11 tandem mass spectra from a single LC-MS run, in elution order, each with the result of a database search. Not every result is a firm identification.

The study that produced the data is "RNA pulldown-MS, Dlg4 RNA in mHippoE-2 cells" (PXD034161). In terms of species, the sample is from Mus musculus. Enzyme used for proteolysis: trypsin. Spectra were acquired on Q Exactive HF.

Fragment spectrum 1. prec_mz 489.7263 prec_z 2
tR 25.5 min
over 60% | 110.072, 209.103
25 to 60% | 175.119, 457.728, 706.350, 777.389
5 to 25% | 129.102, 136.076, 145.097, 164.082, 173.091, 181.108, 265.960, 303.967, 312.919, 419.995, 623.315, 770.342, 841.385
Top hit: HAM[Oxidation]AVYDR (99%)
Annotated peaks:
175.119 → y(1)+
623.315 → y(5)+
841.385 → y(7)+
209.103 → b(2)+
706.350 → y(6)-CH4SO+
777.389 → y(7)-CH4SO+
181.108 → a(2)+
457.728 → parent-CH4SO++
110.072 → immonium H
136.076 → immonium Y

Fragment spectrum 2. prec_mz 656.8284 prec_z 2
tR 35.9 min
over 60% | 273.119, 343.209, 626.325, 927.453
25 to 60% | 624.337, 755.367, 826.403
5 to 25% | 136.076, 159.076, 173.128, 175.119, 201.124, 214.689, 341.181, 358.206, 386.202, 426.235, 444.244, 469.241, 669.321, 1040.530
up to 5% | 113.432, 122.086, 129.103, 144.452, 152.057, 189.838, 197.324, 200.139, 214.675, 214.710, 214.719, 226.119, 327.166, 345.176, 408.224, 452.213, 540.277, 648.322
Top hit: TGNLTAEPADPAR (99%)
Annotated peaks:
175.119 → y(1)+
343.209 → y(3)+
626.325 → y(6)+
755.367 → y(7)+
826.403 → y(8)+
927.453 → y(9)+
1040.530 → y(10)+
159.076 → b(2)+
273.119 → b(3)+
386.202 → b(4)+
469.241 → b(5)-H2O+
540.277 → b(6)-H2O+
669.321 → b(7)-H2O+
358.206 → a(4)+
452.213 → int. PADPA

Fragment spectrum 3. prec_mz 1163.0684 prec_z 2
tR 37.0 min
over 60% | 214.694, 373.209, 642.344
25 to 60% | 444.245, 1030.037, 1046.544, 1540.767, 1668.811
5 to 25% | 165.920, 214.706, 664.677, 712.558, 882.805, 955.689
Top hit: IAQQSEGAGLQQNQETPTAPEK (60%)
Annotated peaks:
373.209 → y(3)+
444.245 → y(4)+
642.344 → y(6)+
1540.767 → y(14)+
1668.811 → y(16)+

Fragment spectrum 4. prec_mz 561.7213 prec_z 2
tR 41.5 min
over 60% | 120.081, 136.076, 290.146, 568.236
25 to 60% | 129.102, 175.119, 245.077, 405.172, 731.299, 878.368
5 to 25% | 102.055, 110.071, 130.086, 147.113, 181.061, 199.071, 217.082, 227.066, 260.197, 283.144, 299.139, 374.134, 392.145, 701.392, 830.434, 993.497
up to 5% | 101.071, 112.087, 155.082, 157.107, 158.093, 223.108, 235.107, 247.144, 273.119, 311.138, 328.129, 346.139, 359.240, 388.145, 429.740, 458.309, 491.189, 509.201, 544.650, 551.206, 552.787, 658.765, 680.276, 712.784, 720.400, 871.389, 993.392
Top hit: EDFYYDDR (99%)
Annotated peaks:
175.119 → y(1)+
290.146 → y(2)+
405.172 → y(3)+
568.236 → y(4)+
731.299 → y(5)+
878.368 → y(6)+
993.392 → y(7)+
245.077 → b(2)+
392.145 → b(3)+
157.107 → y(1)-H2O+
158.093 → y(1)-NH3+
273.119 → y(2)-NH3+
388.145 → y(3)-NH3+
551.206 → y(4)-NH3+
227.066 → b(2)-H2O+
374.134 → b(3)-H2O+
102.055 → a(1)+
217.082 → a(2)+
283.144 → int. FY-CO
311.138 → int. FY
112.087 → immonium R-NH3
120.081 → immonium F
136.076 → immonium Y

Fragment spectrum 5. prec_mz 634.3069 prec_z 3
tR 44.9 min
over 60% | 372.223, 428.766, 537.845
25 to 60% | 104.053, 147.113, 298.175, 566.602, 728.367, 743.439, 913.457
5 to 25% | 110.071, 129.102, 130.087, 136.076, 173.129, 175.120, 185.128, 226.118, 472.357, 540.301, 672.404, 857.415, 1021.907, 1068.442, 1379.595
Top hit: SPLIESTANMENNQPQK (90%)
Annotated peaks:
147.113 → y(1)+
372.223 → y(3)+
728.367 → y(6)+
857.415 → y(7)+
298.175 → b(3)+
540.301 → b(5)+
913.457 → b(9)+
129.102 → y(1)-H2O+
130.087 → y(1)-NH3+
226.118 → int. QP
104.053 → immonium M

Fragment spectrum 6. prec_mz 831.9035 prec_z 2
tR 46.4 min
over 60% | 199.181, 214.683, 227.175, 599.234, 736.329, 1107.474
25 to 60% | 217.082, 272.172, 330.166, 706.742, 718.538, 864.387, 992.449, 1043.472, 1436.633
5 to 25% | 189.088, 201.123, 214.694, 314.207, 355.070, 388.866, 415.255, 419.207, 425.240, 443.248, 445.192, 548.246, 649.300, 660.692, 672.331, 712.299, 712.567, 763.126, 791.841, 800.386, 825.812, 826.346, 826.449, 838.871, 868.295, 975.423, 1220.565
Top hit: LLSELDQQSTEM[Oxidation]PR (99%)
Annotated peaks:
272.172 → y(2)+
419.207 → y(3)+
548.246 → y(4)+
649.300 → y(5)+
736.329 → y(6)+
864.387 → y(7)+
992.449 → y(8)+
1107.474 → y(9)+
1220.565 → y(10)+
1436.633 → y(12)+
227.175 → b(2)+
314.207 → b(3)+
443.248 → b(4)+
672.331 → y(6)-CH4SO+
800.386 → y(7)-CH4SO+
975.423 → y(8)-NH3+
1043.472 → y(9)-CH4SO+
425.240 → b(4)-H2O+
199.181 → a(2)+
415.255 → a(4)+
189.088 → int. ST
201.123 → int. LS
217.082 → int. SE
330.166 → int. LSE
445.192 → int. SELD

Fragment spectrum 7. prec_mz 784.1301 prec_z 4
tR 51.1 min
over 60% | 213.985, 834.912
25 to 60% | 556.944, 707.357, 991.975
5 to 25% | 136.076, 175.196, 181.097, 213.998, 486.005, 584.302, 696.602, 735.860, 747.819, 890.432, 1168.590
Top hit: NSLSSLPTYSTGGAEPTTNSPGGHLPSHGPGR (60%)
Annotated peaks:
707.357 → y(7)+
1168.590 → y(12)+
735.860 → y(15)++
834.912 → y(17)++
556.944 → y(17)+++
991.975 → y(21)++
890.432 → y(18)-H2O++
584.302 → b(6)-H2O+
136.076 → immonium Y

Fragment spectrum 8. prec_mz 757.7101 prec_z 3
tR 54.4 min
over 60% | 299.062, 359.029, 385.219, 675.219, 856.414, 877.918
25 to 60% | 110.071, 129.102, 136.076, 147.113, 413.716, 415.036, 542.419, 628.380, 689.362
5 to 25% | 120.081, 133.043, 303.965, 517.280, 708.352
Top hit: RLDPSEGTPSYLEHATPC[Carbamidomethyl]IK (90%)
Annotated peaks:
147.113 → y(1)+
517.280 → y(4)+
689.362 → y(6)+
413.716 → y(7)++
708.352 → y(12)++
385.219 → b(3)+
856.414 → b(8)+
877.918 → b(16)++
129.102 → y(1)-H2O+
110.071 → immonium H
133.043 → immonium C(cam)
136.076 → immonium Y

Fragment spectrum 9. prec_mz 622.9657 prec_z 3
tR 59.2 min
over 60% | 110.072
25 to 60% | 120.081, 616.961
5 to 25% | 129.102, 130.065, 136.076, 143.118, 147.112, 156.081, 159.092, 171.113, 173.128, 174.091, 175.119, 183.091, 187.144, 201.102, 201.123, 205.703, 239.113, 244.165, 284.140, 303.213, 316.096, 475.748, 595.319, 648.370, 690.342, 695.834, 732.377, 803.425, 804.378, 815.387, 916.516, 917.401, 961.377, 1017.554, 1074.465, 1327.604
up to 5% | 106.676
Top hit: HTTSIFDDFAHYEKR (99%)
Annotated peaks:
175.119 → y(1)+
303.213 → y(2)+
595.319 → y(4)+
732.377 → y(5)+
475.748 → y(7)++
1327.604 → y(10)+
239.113 → b(2)+
917.401 → b(8)+
616.961 → parent-H2O+++
173.128 → int. SI-CO
201.123 → int. SI
110.072 → immonium H
120.081 → immonium F
136.076 → immonium Y

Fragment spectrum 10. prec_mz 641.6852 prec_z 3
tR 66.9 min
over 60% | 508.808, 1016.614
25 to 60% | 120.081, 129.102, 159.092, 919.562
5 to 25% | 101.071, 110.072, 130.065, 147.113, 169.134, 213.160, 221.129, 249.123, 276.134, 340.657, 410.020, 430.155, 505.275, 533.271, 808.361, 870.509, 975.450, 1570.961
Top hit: FTGNIM[Oxidation]QVPPLYSALKK (90%)
Annotated peaks:
147.113 → y(1)+
919.562 → y(8)+
1016.614 → y(9)+
508.808 → y(9)++
249.123 → b(2)+
533.271 → b(5)+
808.361 → b(7)+
129.102 → y(1)-H2O+
221.129 → a(2)+
505.275 → a(5)+
101.071 → immonium Q
120.081 → immonium F

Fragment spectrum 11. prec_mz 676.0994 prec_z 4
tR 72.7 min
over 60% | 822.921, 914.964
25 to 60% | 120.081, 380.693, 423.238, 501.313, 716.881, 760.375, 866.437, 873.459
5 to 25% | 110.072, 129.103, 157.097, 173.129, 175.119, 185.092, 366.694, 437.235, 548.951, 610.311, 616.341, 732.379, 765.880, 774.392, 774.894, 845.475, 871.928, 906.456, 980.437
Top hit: KFHEAFIPSPDGDRDIFIDGVVAR (90%)
Annotated peaks:
175.119 → y(1)+
501.313 → y(5)+
616.341 → y(6)+
716.881 → y(13)++
774.392 → y(14)++
822.921 → y(15)++
548.951 → y(15)+++
866.437 → y(16)++
914.964 → y(17)++
610.311 → y(17)+++
760.375 → b(6)+
380.693 → b(6)++
873.459 → b(7)+
437.235 → b(7)++
765.880 → y(14)-NH3++
906.456 → y(17)-NH3++
732.379 → a(6)+
129.103 → int. GV-CO
157.097 → int. GV
185.092 → int. PS
110.072 → immonium H
120.081 → immonium F
774.894 → y(14)++ M+1